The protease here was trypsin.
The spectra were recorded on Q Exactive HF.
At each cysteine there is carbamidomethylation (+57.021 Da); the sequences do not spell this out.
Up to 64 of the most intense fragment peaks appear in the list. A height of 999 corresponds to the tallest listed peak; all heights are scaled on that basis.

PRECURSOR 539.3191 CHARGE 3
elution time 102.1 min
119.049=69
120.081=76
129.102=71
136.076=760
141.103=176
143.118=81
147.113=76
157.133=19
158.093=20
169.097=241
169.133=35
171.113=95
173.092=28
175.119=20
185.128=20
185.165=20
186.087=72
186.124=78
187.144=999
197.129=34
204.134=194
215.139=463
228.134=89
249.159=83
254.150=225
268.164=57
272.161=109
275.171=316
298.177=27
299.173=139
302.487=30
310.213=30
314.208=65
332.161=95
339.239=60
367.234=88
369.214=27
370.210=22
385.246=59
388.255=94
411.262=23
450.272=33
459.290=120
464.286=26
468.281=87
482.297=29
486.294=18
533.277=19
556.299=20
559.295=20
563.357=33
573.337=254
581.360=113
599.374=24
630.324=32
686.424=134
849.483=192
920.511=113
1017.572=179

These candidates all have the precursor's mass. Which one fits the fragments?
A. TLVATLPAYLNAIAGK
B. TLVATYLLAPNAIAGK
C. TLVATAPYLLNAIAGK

Candidate A: TLVATLPAYLNAIAGK. b and y ions matched to peaks: 15 for A, 10 for B and 11 for C.

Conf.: 0.99
What each peak is: 129.102 is y1-H2O, 136.076 is imm. Y, 141.103 is int. PA-CO, 143.118 is int. VA-CO, 147.113 is y1, 157.133 is int. AI-CO, 158.093 is int. NA-CO, 169.097 is int. PA, 171.113 is int. VA, 173.092 is int. AT, 185.128 is int. AI, 186.087 is int. NA, 186.124 is y2-H2O, 187.144 is a2, 197.129 is b2-H2O, 204.134 is y2, 215.139 is b2, 228.134 is int. LN, 254.150 is int. VAT-H2O, 272.161 is int. VAT, 275.171 is y3, 299.173 is int. LNA, 314.208 is b3, 332.161 is int. PAY, 367.234 is b4-H2O, 370.210 is int. NAIA, 385.246 is b4, 388.255 is y4, 459.290 is y5, 468.281 is b5-H2O, 486.294 is b5, 573.337 is y6, 581.360 is b6-H2O, 599.374 is b6, 630.324 is int. PAYLNA, 686.424 is y7, 849.483 is y8, 920.511 is y9, 1017.572 is y10